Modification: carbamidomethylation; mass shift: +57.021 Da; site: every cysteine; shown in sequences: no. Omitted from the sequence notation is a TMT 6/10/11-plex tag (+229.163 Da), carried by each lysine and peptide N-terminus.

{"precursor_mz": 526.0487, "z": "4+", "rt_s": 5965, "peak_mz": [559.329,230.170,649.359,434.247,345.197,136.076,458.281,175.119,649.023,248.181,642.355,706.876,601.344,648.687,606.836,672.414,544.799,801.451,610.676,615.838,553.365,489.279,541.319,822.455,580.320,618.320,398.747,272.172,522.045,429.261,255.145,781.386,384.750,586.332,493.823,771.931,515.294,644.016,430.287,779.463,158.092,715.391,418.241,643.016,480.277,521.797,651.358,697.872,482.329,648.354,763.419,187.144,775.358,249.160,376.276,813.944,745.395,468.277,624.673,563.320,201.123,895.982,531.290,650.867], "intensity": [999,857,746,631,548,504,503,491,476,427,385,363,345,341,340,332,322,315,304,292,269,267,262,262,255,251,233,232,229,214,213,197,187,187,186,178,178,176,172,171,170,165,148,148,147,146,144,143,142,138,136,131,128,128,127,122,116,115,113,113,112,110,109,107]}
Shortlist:
1) DITLEASRENNKPR (0.99)
PTMs: only the fixed ones; Calculated mass: 2100.1693 Da; Precursor mass error: -1.7 ppm; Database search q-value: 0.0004; Protein's organism: Homo sapiens; Stretches of unproven order: A6-E9, N10-K12
Fragment assignments:
559.329	b3
230.170	intact tag
434.247	y9^3+
345.197	b1
458.281	b2
175.119	y1
642.355	y9-17^2+
706.876	y10-17^2+
606.836	y8-17^2+
672.414	b4
801.451	b5
610.676	b12^3+
541.319	b3-18
822.455	y12^2+
272.172	y2
522.045	parent-17^4+ iso1
429.261	y5^2+
255.145	y2-17
586.332	y13^3+
771.931	y11^2+
430.287	a2
158.092	y1-17
715.391	y10^2+
521.797	parent-17^4+
763.419	y11-17^2+
813.944	y12-17^2+
563.320	y7-17^2+
650.867	y9^2+
Likely co-fragmented peptide: RLAPEYEAAATR (3+), giving y4 418.241, y5 489.279, y6 618.320, y7 781.386

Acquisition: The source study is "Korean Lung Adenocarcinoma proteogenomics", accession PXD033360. Sample source (organism): Homo sapiens. Experimental condition: material: lung tissue; clinical group: never-smoker lung adenocarcinoma without EGFR or ALK alteration; extract: tryptic peptides, high-pH reversed-phase fraction, global proteome; fraction: 13. Cleavage enzyme: trypsin. Tandem mass spectra were obtained on Q Exactive by means of HCD fragmentation.